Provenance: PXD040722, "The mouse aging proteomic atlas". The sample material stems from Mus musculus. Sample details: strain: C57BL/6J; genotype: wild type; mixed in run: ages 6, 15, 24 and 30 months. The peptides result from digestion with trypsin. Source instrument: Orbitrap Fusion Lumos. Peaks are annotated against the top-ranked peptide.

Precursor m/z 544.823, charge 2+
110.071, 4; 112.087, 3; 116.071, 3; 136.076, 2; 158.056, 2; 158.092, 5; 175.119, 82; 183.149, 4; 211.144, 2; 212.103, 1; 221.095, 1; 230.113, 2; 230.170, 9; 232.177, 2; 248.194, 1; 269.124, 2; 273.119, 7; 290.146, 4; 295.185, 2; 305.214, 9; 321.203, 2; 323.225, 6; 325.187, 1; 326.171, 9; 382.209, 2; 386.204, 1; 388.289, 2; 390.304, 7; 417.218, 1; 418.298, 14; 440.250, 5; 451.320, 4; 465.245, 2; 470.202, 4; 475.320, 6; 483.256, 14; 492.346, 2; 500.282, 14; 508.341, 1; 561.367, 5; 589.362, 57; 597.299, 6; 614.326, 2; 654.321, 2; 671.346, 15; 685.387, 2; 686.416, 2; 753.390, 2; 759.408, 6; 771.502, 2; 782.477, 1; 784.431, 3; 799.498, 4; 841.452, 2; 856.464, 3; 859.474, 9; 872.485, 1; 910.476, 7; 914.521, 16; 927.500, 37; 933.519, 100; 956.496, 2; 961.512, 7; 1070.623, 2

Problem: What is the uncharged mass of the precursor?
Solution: 1087.631 Da, where the mass equals 2 times (m/z − 1.00728).

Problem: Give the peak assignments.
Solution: 175.119 -> y1 +R, 290.146 -> y2 +D, 500.282 -> y4 +PL, 614.326 -> y5 +N, 671.346 -> y6 +G, 418.298 -> b1 +[TMTpro]-I, 475.320 -> b2 +G, 589.362 -> b3 +N, 686.416 -> b4 +P, 799.498 -> b5 +L, 914.521 -> b6 +D, 158.092 -> y1-NH3, 273.119 -> y2-NH3, 386.204 -> y3-NH3, 483.256 -> y4-NH3, 597.299 -> y5-NH3, 654.321 -> y6-NH3, 782.477 -> b5-NH3, 390.304 -> a1, 561.367 -> a3, 771.502 -> a5, 183.149 -> int(PL-CO), 211.144 -> int(PL), 212.103 -> int(NP), 269.124 -> int(GNP), 325.187 -> int(NPL), 326.171 -> int(PLD), 382.209 -> int(GNPL), 112.087 -> Imm-R-NH3, 305.214 -> tag ion

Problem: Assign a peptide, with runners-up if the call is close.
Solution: [TMTpro]-IGNPLDR, near certain

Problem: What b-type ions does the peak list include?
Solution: b1, b2, b3, b4, b5 and b6.

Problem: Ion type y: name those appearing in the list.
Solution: y1, y2, y4, y5 and y6.